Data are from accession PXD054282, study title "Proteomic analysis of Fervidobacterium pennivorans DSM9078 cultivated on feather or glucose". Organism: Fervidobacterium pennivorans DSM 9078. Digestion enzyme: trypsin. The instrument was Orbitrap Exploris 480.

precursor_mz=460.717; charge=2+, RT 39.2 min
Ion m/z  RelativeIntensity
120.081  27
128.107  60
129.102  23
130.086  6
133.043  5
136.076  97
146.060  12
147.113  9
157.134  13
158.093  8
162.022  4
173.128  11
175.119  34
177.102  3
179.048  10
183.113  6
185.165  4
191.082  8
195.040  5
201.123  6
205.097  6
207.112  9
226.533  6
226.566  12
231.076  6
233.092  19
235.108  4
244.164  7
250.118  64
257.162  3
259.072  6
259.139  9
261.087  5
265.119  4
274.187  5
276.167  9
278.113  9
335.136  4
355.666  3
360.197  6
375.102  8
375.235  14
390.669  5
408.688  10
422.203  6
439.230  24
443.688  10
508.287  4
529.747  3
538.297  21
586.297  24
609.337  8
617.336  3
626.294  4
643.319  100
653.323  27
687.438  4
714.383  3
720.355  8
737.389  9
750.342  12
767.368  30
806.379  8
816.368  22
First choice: NYGFYTR (prob. 99%)
Modifications: none
Chemical formula: C43H57N11O12
Calculated monoisotopic mass: 919.4188 Da
Share of listed intensity explained: 49%
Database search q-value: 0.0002
Protein match: Diguanylate cyclase (GGDEF) domain-containing protein (Ferpe_0472, H9UAR8)
Protein's organism: Fervidobacterium pennivorans
Precursor neutral mass: 919.419 Da
Annotation: y1+ 175.12; y2+ 276.17; y3+ 439.23; y4+ 586.30; y5+ 643.32; y6+ 806.38; b2+ 278.11; b3+ 335.14; y1-NH3+ 158.09; y2-NH3+ 259.14; y3-NH3+ 422.20; y5-NH3+ 626.29; b2-NH3+ 261.09; a2+ 250.12; internal GF-CO 177.10; internal GF 205.10; internal YT 265.12; F immonium 120.08; Y immonium 136.08